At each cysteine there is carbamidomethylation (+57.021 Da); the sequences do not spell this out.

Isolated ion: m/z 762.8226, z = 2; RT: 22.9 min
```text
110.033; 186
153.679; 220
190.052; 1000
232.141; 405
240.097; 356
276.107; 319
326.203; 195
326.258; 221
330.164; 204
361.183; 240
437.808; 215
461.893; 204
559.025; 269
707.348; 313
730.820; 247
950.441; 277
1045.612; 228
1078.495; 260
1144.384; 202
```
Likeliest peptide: [Acetyl]-M[Oxidation]EQQDQSMKEGR
Estimated confidence: high
PTMs: acetylation on the N-terminus and oxidation on M1
Precursor error: -2.5 ppm
Share of listed intensity explained: 45%
Backbone bonds with an ion: 6 of 11
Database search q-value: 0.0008
Precursor neutral mass: 1523.631 Da
Interpreted peaks: 190.052 b(1), 232.141 y(2), 707.348 y(6), 950.441 y(8), 1078.495 y(9), 361.183 y(3)

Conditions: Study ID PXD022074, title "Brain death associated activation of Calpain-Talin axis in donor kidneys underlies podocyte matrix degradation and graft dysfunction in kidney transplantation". Taxonomy: Homo sapiens. The sample: run type: fraction series; material: kidney cortex biopsy, pooled; fraction: gel slice 08. Protein digestion was performed with trypsin. Spectra from Q Exactive HF.